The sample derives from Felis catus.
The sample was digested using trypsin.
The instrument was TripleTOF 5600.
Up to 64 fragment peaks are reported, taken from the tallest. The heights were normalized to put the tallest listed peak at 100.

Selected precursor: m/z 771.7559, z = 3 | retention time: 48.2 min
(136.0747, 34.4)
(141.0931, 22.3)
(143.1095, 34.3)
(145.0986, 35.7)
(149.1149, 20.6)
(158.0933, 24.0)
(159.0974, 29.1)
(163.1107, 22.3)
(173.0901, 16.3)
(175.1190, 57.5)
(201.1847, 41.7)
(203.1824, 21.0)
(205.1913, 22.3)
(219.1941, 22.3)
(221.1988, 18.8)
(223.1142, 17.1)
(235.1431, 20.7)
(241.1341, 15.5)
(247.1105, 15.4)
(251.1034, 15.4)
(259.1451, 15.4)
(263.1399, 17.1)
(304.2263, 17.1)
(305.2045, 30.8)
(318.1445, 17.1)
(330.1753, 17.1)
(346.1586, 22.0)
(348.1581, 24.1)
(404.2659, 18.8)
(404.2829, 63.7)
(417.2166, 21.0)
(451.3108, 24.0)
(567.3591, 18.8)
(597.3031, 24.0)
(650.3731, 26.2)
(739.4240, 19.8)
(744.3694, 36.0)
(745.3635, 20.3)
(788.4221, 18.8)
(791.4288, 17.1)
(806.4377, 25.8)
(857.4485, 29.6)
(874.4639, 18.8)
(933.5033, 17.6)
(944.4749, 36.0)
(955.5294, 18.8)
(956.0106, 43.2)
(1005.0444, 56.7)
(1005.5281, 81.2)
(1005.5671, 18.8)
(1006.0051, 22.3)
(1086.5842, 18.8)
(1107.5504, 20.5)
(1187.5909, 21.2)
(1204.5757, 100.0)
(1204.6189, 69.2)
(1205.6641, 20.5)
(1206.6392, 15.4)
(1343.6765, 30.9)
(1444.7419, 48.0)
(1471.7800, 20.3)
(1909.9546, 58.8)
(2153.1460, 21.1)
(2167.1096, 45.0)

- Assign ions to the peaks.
  136.0747 -> imm. Y | 158.0933 -> y1-NH3 | 175.1190 -> y1 | 259.1451 -> y2-NH3 | 330.1753 -> y3-NH3 | 348.1581 -> int PYS | 404.2829 -> b1 | 597.3031 -> y5 | 650.3731 -> b3-H2O | 739.4240 -> b4 | 744.3694 -> y6 | 857.4485 -> y7 | 944.4749 -> y8 | 1107.5504 -> y9 | 1187.5909 -> y10-NH3 | 1204.6189 -> y10 | 1343.6765 -> y11-NH3 | 1444.7419 -> y12-NH3 | 1909.9546 -> y16

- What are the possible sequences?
  [iTRAQ8plex]-VYTALTRPYSLFSYATR
Probability: 99%

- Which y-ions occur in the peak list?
  y1, y5, y6, y7, y8, y9, y10 and y16.

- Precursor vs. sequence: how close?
  The calculated value is m/z 771.7563, and the resulting error is -0.6 ppm.

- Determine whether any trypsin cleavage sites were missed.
  None present.

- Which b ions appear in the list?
  b1 and b4.